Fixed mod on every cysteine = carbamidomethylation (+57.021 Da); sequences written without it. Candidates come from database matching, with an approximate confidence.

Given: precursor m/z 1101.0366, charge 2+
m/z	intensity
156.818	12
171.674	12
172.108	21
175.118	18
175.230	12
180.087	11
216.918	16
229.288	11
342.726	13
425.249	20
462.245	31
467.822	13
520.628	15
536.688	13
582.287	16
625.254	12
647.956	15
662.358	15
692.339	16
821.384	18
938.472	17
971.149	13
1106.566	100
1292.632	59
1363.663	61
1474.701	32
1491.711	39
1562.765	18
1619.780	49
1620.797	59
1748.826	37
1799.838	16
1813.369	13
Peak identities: y(1) (175.118), y(3) (462.245), y(5) (662.358), y(7) (938.472), y(9) (1106.566), y(11) (1292.632), y(12) (1363.663), y(13) (1491.711), y(14) (1562.765), y(15) (1619.780), y(16) (1748.826), b(7) (582.287), y(13)-NH3 (1474.701), b(9)-H2O (692.339), b(10)-NH3 (821.384), y(15) M+1 (1620.797)
Candidate: AGGPGLEGAQAGEPAEFSIWTR
Certainty: confident, 99%
Other candidates: -
Mods: none; Formula: C97H145N27O32; Theoretical neutral mass: 2200.0549 Da; Matched intensity: 71%; Organism: Sparus aurata; Measured neutral mass: 2200.059 Da; Order taken from the database: A1-L6, G12-E13, P14-A15, E16-F17, S18-I19, W20-T21

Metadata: Sample organism: Sparus aurata. Sample details: material: liver; trial: net handling; time: 45 days. Cleavage enzyme: trypsin. Data acquired on Q Exactive.